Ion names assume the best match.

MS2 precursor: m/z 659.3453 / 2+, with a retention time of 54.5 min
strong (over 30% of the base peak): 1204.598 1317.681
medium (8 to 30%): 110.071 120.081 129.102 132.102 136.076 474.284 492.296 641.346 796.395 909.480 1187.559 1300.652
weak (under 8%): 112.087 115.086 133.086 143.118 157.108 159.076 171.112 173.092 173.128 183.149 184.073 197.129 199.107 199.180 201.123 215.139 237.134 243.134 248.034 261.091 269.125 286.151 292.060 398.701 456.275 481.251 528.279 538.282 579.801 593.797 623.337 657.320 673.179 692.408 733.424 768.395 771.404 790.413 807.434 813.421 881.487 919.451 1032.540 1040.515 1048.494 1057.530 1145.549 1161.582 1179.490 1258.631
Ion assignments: y1 = 132.102; y6 = 790.413; y7 = 919.451; y8 = 1032.540; y9 = 1161.582; b2 = 286.151; b4 = 528.279; b5 = 657.320; b6 = 813.421; b9 2+ = 593.797; y2-H2O = 243.134; b2-NH3 = 269.125; b6-NH3 = 796.395; b6-NH3 2+ = 398.701; b7-NH3 = 909.480; b8-NH3 = 1040.515; prec = 1317.681; immonium R-NH3 = 112.087
Shortlist: {"RELEERIMEL": "99%"}
Chemical formula: C55H96N16O19S | Precursor error: +0.2 ppm | Bond coverage: 7 of 9 | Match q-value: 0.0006 | Protein match: Band 4.1-like protein 1 (EPB41L1, Q9H4G0) | Location: 248-257 | Precursor neutral mass: 1316.676 Da | Residues whose order the peaks leave open: I7-E9

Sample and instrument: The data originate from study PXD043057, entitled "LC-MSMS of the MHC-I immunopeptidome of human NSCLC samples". Origin (species): Homo sapiens. Sample details: material: lung tumor tissue; clinical group: non-small cell lung carcinoma; extract: MHC class I immunoprecipitation (W6/32), eluted peptides. The spectra come from peptides that were not subjected to protease digestion. Acquired on orbitrap.